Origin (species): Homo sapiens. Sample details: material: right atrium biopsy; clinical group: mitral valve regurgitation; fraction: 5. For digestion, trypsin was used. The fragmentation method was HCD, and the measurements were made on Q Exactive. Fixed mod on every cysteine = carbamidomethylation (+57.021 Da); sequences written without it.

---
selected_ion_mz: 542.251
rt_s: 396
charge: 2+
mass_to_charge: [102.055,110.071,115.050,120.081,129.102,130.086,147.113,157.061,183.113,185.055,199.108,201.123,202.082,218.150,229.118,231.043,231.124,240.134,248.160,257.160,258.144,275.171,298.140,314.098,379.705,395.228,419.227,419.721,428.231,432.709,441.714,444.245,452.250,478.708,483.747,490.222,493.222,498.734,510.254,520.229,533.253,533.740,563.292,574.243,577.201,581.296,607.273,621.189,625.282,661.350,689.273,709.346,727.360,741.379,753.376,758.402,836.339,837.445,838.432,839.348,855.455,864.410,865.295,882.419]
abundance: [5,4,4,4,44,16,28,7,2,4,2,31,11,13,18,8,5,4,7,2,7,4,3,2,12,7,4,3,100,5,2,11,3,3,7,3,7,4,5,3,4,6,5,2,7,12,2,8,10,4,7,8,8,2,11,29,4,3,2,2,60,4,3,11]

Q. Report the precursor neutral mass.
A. Multiplying (m/z − 1.00728) by 2 gives a neutral mass of 1082.487 Da.

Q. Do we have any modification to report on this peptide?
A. Yes, the peptide bears deamidation on N5.

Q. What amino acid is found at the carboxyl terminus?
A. Lysine (K).

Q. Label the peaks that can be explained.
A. 102.055 imm. E; 120.081 imm. F; 129.102 y1-H2O; 130.086 y1-NH3; 147.113 y1; 185.055 b2-NH3; 202.082 b2; 248.160 y2; 314.098 b3-NH3; 395.228 y3; 432.709 y7-H2O++; 441.714 y7++; 490.222 y8-NH3++; 498.734 y8++; 510.254 y4; 533.740 prec-NH3++; 574.243 b5; 607.273 y5-H2O; 625.282 y5; 689.273 b6; 753.376 y6; 836.339 b7; 864.410 y7-H2O; 882.419 y7

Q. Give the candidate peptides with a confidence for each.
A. SNEKN[Deamidated]DFTK (prob. 0.99)